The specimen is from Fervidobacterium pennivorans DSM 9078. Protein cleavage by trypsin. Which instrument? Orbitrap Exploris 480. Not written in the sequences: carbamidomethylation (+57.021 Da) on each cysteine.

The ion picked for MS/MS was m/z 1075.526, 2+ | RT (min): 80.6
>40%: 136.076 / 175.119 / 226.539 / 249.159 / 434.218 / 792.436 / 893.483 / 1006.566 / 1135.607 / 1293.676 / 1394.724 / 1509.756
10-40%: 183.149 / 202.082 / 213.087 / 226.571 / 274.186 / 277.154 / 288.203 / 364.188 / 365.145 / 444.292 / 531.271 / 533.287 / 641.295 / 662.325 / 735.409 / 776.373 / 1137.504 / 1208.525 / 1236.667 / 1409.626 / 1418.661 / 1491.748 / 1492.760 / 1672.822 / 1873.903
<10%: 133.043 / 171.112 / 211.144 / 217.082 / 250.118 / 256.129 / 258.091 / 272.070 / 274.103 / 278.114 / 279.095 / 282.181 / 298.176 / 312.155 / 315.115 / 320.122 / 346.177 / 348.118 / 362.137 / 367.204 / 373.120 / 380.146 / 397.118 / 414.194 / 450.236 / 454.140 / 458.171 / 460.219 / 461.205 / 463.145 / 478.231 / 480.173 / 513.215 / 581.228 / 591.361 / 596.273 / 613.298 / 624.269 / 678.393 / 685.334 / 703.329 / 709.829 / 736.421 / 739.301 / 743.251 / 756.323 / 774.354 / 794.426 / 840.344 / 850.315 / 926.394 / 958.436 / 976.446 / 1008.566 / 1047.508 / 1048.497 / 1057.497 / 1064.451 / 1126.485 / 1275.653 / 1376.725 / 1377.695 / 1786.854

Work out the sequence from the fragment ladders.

The precursor's neutral mass is 2149.037 Da, given m/z 1075.526 and charge 2+.

Starting from water plus a proton (19.018), the y series reads from the C-terminus:
y1 175.119: +156.101 = R
y2 288.203: +113.084 = L/I
y(n) 444.292: +156.089 = tentatively R, or G + V, order unknown
y(n) 591.361: +147.069 = F
y(n) 678.393: +87.032 = S
y(n) 735.409: +57.016 = G
y(n) 792.436: +57.027 = G
y(n) 893.483: +101.047 = T
y(n) 1006.566: +113.083 = L/I
y(n) 1135.607: +129.041 = E
y(n) 1236.667: +101.060 = T
y(n) 1293.676: +57.009 = G
y(n) 1394.724: +101.048 = T
y(n) 1509.756: +115.032 = D
y(n) 1672.822: +163.066 = Y
y(n) 1786.854: +114.032 = N
y(n) 1873.903: +87.049 = S
Intact peptide (MH+) less the final y ion: 276.14 = tentatively L/I + Y, order unknown

With a proton (1.007) as the starting point, the b ladder from the N-terminus reads:
b2 277.154: +276.147 = tentatively L/I + Y, order unknown
b3 364.188: +87.034 = S
b4 478.231: +114.043 = N
b5 641.295: +163.064 = Y
b6 756.323: +115.028 = D

Together the steps give <276.147>SNYDTGTELTGGSF<156.089>LR, with each open stretch written as its mass. L is written for L/I.

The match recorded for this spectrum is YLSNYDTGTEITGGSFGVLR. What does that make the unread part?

276.147: YL, 276.147 by calculation
156.089: GV, 156.090 by calculation
Its calculated mass is 2149.033 Da, and the precursor gives 2149.037.

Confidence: 99%
Labelled peaks: imm. Y = 136.076; y1+ = 175.119; internal SN = 202.082; internal DT = 217.082; a2+ = 249.159; internal NY-CO = 250.118; internal DTG = 274.103; b2+ = 277.154; internal NY = 278.114; internal YD = 279.095; y2+ = 288.203; b3-H2O+ = 346.177; internal YDT-H2O = 362.137; b3+ = 364.188; internal SNY = 365.145; internal YDT = 380.146; y4+ = 444.292; a4+ = 450.236; b4-H2O+ = 460.219; b4-NH3+ = 461.205; b4+ = 478.231; internal SNYD = 480.173; y5+ = 591.361; a5+ = 613.298; b5-NH3+ = 624.269; b5+ = 641.295; y6+ = 678.393; y7+ = 735.409; b6-NH3+ = 739.301; b6+ = 756.323; y8+ = 792.436; b7-NH3+ = 840.344; y9+ = 893.483; y10+ = 1006.566; y11+ = 1135.607; y12+ = 1236.667; y13-H2O+ = 1275.653; y13+ = 1293.676; y14-H2O+ = 1376.725; y14-NH3+ = 1377.695; y14+ = 1394.724; y15-H2O+ = 1491.748; y15-H2O+ M+1 = 1492.760; y15+ = 1509.756; y16+ = 1672.822; y17+ = 1786.854; y18+ = 1873.903